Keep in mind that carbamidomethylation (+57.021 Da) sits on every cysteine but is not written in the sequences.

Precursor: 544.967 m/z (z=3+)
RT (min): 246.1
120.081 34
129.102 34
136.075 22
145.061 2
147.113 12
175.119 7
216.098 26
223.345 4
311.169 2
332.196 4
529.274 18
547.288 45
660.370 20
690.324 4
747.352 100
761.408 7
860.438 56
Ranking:
* SGALFALILGDDELAK (0.99)
Modifications: none | Monoisotopic mass: 1631.8770 Da | Share of listed intensity explained: 90% | Backbone bonds with an ion: 8 of 15 | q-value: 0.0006 | Protein's organism: Pseudomonas putida | Residues whose order the peaks leave open: S1-G2, L4-A6, D11-A15
Peak assignments: imm(F) at 120.081 | y1-H2O at 129.102 | b2 at 145.061 | y1 at 147.113 | b3 at 216.098 | b4-H2O at 311.169 | internal ALF at 332.196 | b6-H2O at 529.274 | b6 at 547.288 | b7 at 660.370 | y6 at 690.324 | y7 at 747.352 | y8 at 860.438

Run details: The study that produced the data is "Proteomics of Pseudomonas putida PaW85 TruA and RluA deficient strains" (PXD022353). Sample organism: Pseudomonas putida KT2440. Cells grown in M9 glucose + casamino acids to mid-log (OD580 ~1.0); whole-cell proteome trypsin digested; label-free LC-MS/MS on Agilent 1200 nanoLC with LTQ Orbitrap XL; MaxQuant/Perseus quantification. Recorded for this sample: strain: PaW85 (KT2440 isogenic); material: whole cells; genotype: truA deletion; medium: M9 glucose + casamino acids; time: mid-log phase. The peptides result from digestion with trypsin. Data were collected on LTQ Orbitrap XL.